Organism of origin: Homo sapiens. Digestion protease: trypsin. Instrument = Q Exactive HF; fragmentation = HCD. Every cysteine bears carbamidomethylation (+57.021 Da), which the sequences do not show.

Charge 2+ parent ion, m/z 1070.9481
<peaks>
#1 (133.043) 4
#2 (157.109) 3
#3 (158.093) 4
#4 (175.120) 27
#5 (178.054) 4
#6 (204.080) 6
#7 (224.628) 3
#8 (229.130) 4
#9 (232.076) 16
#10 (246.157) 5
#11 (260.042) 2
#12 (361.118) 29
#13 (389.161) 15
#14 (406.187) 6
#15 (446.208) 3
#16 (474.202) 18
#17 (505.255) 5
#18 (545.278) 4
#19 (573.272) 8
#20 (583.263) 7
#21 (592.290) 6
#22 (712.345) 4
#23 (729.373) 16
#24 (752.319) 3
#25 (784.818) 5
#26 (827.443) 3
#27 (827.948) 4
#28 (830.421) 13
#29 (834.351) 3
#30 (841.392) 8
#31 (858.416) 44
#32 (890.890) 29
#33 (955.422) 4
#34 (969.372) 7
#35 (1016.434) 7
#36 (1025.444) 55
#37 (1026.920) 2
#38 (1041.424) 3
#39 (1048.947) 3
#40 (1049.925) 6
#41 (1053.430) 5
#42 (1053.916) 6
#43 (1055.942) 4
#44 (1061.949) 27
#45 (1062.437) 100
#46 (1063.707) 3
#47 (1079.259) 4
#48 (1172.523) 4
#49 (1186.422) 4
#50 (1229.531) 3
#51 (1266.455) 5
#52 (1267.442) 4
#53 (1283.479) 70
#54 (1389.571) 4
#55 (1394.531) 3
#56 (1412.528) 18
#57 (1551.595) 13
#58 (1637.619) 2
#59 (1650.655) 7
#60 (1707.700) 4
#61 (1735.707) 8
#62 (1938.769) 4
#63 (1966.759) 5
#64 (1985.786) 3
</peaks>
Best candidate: CAELVREPGCGCCSVCAR
ID confidence: 99%
Monoisotopic mass: 2139.8741 Da; Share of listed intensity explained: 81%; Protein: Insulin-like growth factor-binding protein 2 (IGFBP2, P18065); Residues: 75-92; Cleavage: one end was not made by the enzyme; Stretches of unproven order: C1-A2, G9-C10, G11-C12
Fragment annotation:
133.043 → a1
157.109 → y1-H2O
158.093 → y1-NH3
175.120 → y1
204.080 → a2
229.130 → y2-NH3
232.076 → b2
246.157 → y2
361.118 → b3
389.161 → y3-NH3
406.187 → y3
446.208 → a4
474.202 → b4
505.255 → y4
545.278 → a5
573.272 → b5
592.290 → y5
712.345 → b6-NH3
729.373 → b6
752.319 → y6
784.818 → y13(2+)
830.421 → a7
834.351 → y14(2+)
841.392 → b7-NH3
858.416 → b7
890.890 → y15(2+)
955.422 → y16(2+)
969.372 → y8
1061.949 → p-H2O(2+)
1062.437 → p-NH3(2+)
1172.523 → b10
1186.422 → y10
1266.455 → y11-NH3
1283.479 → y11
1389.571 → b12
1412.528 → y12
1551.595 → y13-NH3
1650.655 → y14-NH3
1707.700 → a15
1735.707 → b15
1938.769 → a17
1966.759 → b17